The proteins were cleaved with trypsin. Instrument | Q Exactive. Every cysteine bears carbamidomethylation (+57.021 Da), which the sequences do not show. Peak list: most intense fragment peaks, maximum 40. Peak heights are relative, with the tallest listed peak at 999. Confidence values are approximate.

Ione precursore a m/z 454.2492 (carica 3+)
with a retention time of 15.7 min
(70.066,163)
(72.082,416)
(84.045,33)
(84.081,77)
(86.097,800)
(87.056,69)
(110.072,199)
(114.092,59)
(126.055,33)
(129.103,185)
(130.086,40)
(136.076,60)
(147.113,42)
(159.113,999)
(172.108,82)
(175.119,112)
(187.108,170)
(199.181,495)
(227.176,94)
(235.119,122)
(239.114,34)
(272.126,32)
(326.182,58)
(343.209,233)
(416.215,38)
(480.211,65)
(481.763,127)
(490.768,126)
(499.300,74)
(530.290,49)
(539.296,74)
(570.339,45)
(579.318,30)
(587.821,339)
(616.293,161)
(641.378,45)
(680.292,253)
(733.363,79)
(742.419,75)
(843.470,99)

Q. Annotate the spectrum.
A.
175.12,y1
343.21,y3
172.11,y3^2
499.30,y5
570.34,y6
641.38,y7
742.42,y8
843.47,y9
490.77,y10^2
539.30,y11^2
587.82,y12^2
187.11,b2
326.18,y3-NH3
481.76,y10-H2O^2
530.29,y11-H2O^2
159.11,a2
235.12,int. PH
239.11,int. HT
70.07,immonium P
72.08,immonium V
110.07,immonium H

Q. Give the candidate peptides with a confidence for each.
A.
#1 SVPPHTTAAGVPAR (confidence 99%)

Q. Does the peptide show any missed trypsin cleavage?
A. Zero.